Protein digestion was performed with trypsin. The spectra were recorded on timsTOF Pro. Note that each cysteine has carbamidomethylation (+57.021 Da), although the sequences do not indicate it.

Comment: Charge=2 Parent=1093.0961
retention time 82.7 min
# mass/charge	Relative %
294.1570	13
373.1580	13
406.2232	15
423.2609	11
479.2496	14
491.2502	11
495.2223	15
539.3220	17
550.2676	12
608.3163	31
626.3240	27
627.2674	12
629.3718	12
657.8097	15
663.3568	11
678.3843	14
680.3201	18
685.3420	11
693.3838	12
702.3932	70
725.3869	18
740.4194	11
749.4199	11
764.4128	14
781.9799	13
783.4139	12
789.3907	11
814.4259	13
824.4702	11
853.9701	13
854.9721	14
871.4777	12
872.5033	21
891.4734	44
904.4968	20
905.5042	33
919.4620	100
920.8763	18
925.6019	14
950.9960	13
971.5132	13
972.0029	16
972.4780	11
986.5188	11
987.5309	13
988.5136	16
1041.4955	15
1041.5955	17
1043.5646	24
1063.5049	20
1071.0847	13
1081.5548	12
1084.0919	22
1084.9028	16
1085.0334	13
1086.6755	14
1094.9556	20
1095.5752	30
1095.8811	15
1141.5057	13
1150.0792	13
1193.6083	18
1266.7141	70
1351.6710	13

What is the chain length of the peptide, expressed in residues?
Residue count: 21.

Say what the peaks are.
629.3718: y7+ | 1041.5955: y11+ | 1266.7141: y13+ | 702.3932: y14++ | 853.9701: y17++ | 904.4968: y18++ | 479.2496: b4+ | 626.3240: b5+ | 725.3869: b6+ | 919.4620: b8+ | 608.3163: b11++ | 814.4259: b15++ | 693.3838: y14-H2O++ | 891.4734: a8+ | 1084.0919: parent-H2O++ | 294.1570: VGH internal

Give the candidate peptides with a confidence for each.
TIYTFVGHPQAVIEAALAAGR
Confidence: confident

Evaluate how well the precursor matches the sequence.
+3.9 ppm, based on a calculated m/z of 1093.0918.

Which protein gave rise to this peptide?
Formimidoyltransferase-cyclodeaminase (XAT740_LOCUS21556, A0A814TJS2, Adineta ricciae), residues 456 to 476; the same sequence is also encoded elsewhere (other genes: 6).